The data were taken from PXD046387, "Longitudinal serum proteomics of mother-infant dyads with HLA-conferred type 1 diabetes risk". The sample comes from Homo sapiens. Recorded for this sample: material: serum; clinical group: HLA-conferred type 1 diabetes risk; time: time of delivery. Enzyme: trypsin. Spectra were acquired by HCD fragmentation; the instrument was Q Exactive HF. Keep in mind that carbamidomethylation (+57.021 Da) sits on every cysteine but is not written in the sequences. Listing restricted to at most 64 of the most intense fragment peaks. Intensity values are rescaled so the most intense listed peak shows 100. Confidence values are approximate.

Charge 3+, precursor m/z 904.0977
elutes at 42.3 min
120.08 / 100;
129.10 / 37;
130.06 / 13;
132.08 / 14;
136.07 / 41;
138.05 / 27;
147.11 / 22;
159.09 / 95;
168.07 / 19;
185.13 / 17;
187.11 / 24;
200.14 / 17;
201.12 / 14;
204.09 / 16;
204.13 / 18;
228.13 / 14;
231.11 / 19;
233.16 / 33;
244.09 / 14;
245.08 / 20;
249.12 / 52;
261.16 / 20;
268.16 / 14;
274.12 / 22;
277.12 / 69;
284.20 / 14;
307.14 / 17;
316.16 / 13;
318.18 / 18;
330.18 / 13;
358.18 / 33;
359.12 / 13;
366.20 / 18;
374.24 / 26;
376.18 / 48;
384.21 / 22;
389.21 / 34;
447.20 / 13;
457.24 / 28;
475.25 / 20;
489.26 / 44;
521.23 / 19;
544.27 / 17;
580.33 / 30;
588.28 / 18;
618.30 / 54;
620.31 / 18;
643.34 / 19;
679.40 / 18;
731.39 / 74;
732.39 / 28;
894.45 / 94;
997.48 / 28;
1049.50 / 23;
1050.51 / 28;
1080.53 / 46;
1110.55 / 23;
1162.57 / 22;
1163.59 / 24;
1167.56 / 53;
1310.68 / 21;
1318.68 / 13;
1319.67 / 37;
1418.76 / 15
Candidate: EFVVMFSVVDENFSWYLEDNIK
Reliability: 99%
Next best: none found
Modifications: none
Molecular formula: C127H180N26O38S
Theoretical neutral mass: 2709.2673 Da
Explained intensity: 61%
Bond coverage: 11 of 21
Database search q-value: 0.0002
Protein's organism: Homo sapiens
Observed mass: 2709.271 Da
Fragment assignments: 120.08 -> imm(F), 129.10 -> y1-H2O, 136.07 -> imm(Y), 147.11 -> y1, 159.09 -> imm(W), 187.11 -> int. SV, 200.14 -> int. NI-CO, 228.13 -> int. NI, 231.11 -> int. VM, 244.09 -> int. EN, 245.08 -> int. DE, 249.12 -> a2, 274.12 -> int. SW, 277.12 -> b2, 330.18 -> int. VVM, 358.18 -> b3-H2O, 359.12 -> int. DEN, 366.20 -> y6++, 374.24 -> y3, 376.18 -> b3, 457.24 -> b4-H2O, 475.25 -> b4, 489.26 -> y4, 588.28 -> b5-H2O, 618.30 -> y5, 731.39 -> y6, 894.45 -> y7, 1080.53 -> y8, 1167.56 -> y9